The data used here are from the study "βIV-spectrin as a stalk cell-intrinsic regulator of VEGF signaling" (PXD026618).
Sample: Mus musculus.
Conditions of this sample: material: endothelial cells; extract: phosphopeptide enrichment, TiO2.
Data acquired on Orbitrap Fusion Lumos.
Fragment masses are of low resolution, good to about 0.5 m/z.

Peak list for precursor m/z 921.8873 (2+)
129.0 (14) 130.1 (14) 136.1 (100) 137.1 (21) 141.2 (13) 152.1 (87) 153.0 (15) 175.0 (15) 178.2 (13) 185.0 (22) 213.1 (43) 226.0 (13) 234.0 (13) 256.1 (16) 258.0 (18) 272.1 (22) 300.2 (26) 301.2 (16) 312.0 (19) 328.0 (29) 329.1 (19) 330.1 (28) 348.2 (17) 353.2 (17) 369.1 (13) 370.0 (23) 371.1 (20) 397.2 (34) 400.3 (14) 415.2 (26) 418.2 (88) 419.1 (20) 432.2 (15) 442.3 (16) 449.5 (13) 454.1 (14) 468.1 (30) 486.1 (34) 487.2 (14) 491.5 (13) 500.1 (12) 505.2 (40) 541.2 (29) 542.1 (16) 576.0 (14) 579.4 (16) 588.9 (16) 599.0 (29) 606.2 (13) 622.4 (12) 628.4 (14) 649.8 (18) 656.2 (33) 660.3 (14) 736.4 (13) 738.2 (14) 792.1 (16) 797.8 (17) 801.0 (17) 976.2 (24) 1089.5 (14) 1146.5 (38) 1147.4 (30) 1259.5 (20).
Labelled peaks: 129.0 is y1-H2O | 185.0 is a2 | 213.1 is b2 | 234.0 is y2 | 328.0 is b3 | 397.2 is b4-H2O | 415.2 is b4 | 418.2 is y4 | 419.1 is y4 isotope | 468.1 is b5-H2O | 486.1 is b5 | 505.2 is y5 | 599.0 is b6 | 606.2 is y6 | 656.2 is b7 | 1089.5 is y11-H3PO4 | 1146.5 is y12-H3PO4 | 1147.4 is y12-H3PO4 isotope | 1259.5 is y13-H3PO4
Proposed peptides:
1. DPDSALGIS(ph)DGETSPSSK (moderate)
2. DPDSALGISDGETS(ph)PSSK (very weak)
Positional isomers that this scan does not fully resolve.
Protein match: Cordon-bleu protein-like 1 (Cobll1, Q3UMF0); Organism: Mus musculus